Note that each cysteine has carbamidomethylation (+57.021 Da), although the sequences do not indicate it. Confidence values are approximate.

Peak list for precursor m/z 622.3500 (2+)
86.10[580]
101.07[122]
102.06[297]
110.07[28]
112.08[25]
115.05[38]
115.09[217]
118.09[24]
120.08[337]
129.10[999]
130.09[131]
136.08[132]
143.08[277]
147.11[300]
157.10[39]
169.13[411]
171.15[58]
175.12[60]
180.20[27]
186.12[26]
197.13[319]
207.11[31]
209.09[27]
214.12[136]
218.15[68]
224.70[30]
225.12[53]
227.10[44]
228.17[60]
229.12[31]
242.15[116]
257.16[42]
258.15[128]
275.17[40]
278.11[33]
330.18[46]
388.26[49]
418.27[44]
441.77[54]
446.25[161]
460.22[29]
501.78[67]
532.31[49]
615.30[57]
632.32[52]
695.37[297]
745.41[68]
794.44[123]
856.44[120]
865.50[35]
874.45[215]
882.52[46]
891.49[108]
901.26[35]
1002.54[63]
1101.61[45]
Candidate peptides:
1. (+43.01)-VVKELEDLQK - 0.99
Elemental formula: C54H94N14O19
Monoisotopic mass: 1242.6820 Da
Bond coverage: 8 of 9
Protein: Ubiquitin/ISG15-conjugating enzyme E2 L6 (UBE2L6, O14933)
Protein positions: 7-16
Observed mass: 1242.685 Da
Peak assignments: imm(L/I) (86.10), imm(Q) (101.07), imm(E) (102.06), a1 (115.09), y1-18 (129.10), y1-17 (130.09), b1 (143.08), y1 (147.11), b2 (242.15), y2-18 (257.16), y2-17 (258.15), y2 (275.17), y3 (388.26), y8(2+) (501.78), y5-17 (615.30), y5 (632.32), y6 (745.41), b7 (856.44), y7 (874.45), y8 (1002.54), y9 (1101.61)

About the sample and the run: The sample is from Homo sapiens. Recorded for this sample: material: lung tissue; clinical group: lung squamous cell carcinoma tumor; method: label-free LC-MS/MS, Q Exactive, basic reversed-phase fractionation; fraction: bRPLC fraction 09. The digestion used trypsin. Fragmentation technique: HCD.